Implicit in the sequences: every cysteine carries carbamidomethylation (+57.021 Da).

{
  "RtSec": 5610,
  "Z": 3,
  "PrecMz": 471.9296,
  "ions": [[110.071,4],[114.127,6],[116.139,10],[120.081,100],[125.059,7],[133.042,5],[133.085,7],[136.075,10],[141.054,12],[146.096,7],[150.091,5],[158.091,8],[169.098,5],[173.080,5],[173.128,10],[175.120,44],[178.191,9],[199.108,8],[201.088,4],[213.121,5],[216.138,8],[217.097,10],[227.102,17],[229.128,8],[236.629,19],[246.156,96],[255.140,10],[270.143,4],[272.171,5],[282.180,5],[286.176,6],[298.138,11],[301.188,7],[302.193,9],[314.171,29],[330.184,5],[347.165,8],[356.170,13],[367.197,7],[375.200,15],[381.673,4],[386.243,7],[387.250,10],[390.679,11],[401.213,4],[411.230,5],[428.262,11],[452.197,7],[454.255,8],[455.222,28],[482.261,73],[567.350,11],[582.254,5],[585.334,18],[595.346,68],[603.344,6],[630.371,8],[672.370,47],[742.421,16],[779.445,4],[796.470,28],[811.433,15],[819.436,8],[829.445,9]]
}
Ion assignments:
175.120  y1+ +R
246.156  y2+ +A
375.200  y3+ +E
236.629  y4++ +P
585.334  y5+ +L
672.370  y6+ +S
819.436  y7+ +F
213.121  b2+ +[Dimethyl]-SP
314.171  b3+ +T
411.230  b4+ +P
482.261  b5+ +A
595.346  b6+ +L
742.421  b7+ +F
829.445  b8+ +S
158.091  y1-NH3+
229.128  y2-NH3+
455.222  y4-NH3+
401.213  y7-H2O++
811.433  b8-H2O+
286.176  a3+
567.350  a6+
169.098  int(PA)
199.108  int(PT)
201.088  int(EA)
227.102  int(PE)
270.143  int(TPA)
282.180  int(PAL)
298.138  int(PEA)
367.197  int(PTPA)
120.081  immonium F
What it could be:
  [Dimethyl]-SPTPALFSLPEAR (90%)
Modifications: dimethylation on the N-terminus
Chemical formula: C65H104N16O19
Calculated monoisotopic mass: 1412.7664 Da
Precursor mass error: +0.4 ppm
Share of listed intensity explained: 71%
Cleavages seen: 11 of 12
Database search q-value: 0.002

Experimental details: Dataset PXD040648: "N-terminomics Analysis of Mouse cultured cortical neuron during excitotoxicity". Derived from Mus musculus. Conditions of this sample: strain: C57BL/6; material: primary cortical neurons (embryonic, 7 days in vitro); medium: neurobasal medium with B27; extract: N-terminal peptide enrichment (TAILS); fraction: fraction 1. The protease here was trypsin. Acquisition: HCD on LTQ Orbitrap.